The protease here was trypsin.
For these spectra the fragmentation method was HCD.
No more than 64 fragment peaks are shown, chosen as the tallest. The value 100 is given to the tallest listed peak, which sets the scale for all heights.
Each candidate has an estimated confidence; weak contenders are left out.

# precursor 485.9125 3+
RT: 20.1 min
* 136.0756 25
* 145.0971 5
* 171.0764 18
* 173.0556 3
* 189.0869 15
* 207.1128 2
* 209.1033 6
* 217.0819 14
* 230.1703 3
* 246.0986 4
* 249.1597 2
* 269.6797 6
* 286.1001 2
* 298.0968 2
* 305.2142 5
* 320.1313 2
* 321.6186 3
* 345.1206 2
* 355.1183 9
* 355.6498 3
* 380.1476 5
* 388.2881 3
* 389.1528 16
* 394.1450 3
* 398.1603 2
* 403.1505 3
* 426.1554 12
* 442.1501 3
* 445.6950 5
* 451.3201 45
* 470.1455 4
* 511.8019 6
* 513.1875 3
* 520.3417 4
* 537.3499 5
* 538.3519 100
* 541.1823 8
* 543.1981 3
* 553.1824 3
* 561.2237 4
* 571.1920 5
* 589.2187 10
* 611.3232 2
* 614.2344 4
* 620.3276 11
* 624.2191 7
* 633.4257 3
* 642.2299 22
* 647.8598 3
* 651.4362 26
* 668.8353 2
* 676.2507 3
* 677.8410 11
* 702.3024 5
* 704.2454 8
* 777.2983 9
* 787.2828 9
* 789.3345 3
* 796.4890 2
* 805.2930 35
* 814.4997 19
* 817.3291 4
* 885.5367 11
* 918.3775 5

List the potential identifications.
- TDGC[Carbamidomethyl]HAYLSK[TMTpro] (prob. 99%)

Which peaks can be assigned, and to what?
136.0756 is Imm-Y; 173.0556 is internal DG; 189.0869 is a(2); 209.1033 is internal HA; 217.0819 is b(2); 269.6797 is y(2)²⁺; 286.1001 is b(5)²⁺; 298.0968 is internal C[Carbamidomethyl]H; 305.2142 is intact tag; 321.6186 is b(6)²⁺; 355.1183 is internal GC[Carbamidomethyl]H; 394.1450 is b(7)-H2O²⁺; 403.1505 is b(7)²⁺; 426.1554 is internal GC[Carbamidomethyl]HA; 451.3201 is y(1); 470.1455 is internal DGC[Carbamidomethyl]H; 511.8019 is y(6)²⁺; 520.3417 is y(2)-H2O; 538.3519 is y(2); 543.1981 is a(5); 553.1824 is b(5)-H2O; 571.1920 is b(5); 611.3232 is y(8)-H2O²⁺; 614.2344 is a(6); 620.3276 is y(8)²⁺; 624.2191 is b(6)-H2O; 633.4257 is y(3)-H2O; 642.2299 is b(6); 651.4362 is y(3); 668.8353 is y(9)-H2O²⁺; 677.8410 is y(9)²⁺; 777.2983 is a(7); 787.2828 is b(7)-H2O; 796.4890 is y(4)-H2O; 805.2930 is b(7); 814.4997 is y(4); 885.5367 is y(5); 918.3775 is b(8)

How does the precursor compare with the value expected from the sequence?
By calculation the m/z is 485.9122, which means an error of +0.6 ppm.

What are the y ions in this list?
y1, y2, y3, y4, y5, y6, y8 and y9.

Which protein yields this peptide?
Adenylyl cyclase-associated protein 1 (Cap1, P40124), residues 412 to 421.